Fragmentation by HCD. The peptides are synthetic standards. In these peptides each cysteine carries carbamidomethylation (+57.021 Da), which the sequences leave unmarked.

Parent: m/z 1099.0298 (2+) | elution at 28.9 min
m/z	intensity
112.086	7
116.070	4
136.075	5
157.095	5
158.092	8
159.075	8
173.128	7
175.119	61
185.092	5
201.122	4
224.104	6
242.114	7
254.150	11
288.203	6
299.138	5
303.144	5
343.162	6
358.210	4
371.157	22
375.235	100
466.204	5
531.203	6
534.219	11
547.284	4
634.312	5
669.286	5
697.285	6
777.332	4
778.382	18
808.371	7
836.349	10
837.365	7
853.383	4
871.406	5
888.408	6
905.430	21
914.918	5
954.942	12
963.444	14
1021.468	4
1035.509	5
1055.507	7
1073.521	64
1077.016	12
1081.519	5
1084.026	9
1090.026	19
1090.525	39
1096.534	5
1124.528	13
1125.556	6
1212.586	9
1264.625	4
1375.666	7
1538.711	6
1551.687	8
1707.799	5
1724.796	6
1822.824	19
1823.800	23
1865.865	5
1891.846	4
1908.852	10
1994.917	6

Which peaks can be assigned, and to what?
175.119 y1
288.203 y2
375.235 y3
547.284 y5
634.312 y6
808.371 y8
905.430 y9
1073.521 y11
778.382 y14²⁺
871.406 y16²⁺
914.918 y17²⁺
963.444 y18²⁺
159.075 b2
1124.528 b10
1707.799 b17
1822.824 b18
158.092 y1-NH3
358.210 y3-NH3
888.408 y9-NH3
1055.507 y11-H2O
1212.586 y12-NH3
1375.666 y13-NH3
1538.711 y14-NH3
1724.796 y16-NH3
1908.852 y18-NH3
954.942 y18-NH3²⁺
254.150 b3-H2O
1891.846 b19-H2O
1096.534 a10
1090.026 p-H2O²⁺
1090.525 p-NH3²⁺
157.095 internal-PS-CO
173.128 internal-SL-CO
185.092 internal-PS
201.122 internal-SL
224.104 internal-PSG-H2O
242.114 internal-PSG
343.162 internal-APSS
371.157 internal-PSGE
531.203 internal-PSSSGD
534.219 internal-PSGEY
697.285 internal-PSGEYY
112.086 immonium R-NH3
136.075 immonium Y

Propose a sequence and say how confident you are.
* GTIPSGEYYRPAPSSSGDSLR	secure

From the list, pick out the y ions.
y1, y2, y3, y5, y6, y8, y9, y11, y14, y16, y17 and y18.

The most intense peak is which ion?
m/z 375.235 = y3; the last 3 residues (SLR), charge 1+.